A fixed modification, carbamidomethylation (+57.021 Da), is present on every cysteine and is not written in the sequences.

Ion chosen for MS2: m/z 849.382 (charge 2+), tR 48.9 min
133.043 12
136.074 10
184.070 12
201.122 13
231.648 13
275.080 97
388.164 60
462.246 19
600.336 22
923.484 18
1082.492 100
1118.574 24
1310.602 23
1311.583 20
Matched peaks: 1118.574 is y_8
Peptide: EGDMFLMWAQQWR, 60%
Observed mass: 1696.749 Da

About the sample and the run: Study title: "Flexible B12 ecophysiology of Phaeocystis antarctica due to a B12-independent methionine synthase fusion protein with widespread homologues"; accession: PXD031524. In terms of species, the sample is from Phaeocystis antarctica. Tryptic digests of culture proteins; trap and C18 reverse-phase nano-LC (140 min gradient) on a Q Exactive Orbitrap, data-dependent top-10 MS2, label-free. Digestion: trypsin. Spectra from Q Exactive.